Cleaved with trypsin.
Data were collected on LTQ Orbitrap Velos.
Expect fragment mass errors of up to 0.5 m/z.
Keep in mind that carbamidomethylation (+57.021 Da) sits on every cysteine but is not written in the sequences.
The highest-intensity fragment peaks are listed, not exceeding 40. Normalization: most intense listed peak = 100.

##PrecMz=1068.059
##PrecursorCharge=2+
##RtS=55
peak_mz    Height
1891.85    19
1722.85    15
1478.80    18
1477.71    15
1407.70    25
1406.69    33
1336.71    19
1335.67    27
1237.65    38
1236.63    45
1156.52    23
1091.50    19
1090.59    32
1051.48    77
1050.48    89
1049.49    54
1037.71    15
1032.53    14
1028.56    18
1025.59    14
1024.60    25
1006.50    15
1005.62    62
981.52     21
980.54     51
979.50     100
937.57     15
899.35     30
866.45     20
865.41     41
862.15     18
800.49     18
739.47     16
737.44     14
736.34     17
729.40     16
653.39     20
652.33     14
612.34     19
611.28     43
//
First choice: GEILGGMAAVEQPE[Methyl]KPAAQPK - 80%; alternatively GEILGGMAAVEQPEK[Methyl]PAAQPK - 5%
Observed mass: 2134.103 Da
Peak identities (top candidate): {"611.28": "y6+", "612.34": "y6+ 13C", "729.40": "b8+", "739.47": "y7+ or y14++", "800.49": "b9+", "862.15": "y17++", "865.41": "y8-NH3+", "866.45": "y8-NH3+ 13C", "899.35": "b10+", "979.50": "y9+", "980.54": "y9+ 13C", "1028.56": "b11+", "1156.52": "b12+", "1236.63": "y11+", "1237.65": "y11+ 13C", "1335.67": "y12+", "1336.71": "y12+ 13C", "1406.69": "y13+", "1407.70": "y13+ 13C", "1477.71": "y14+", "1722.85": "y17+", "1891.85": "b19+"}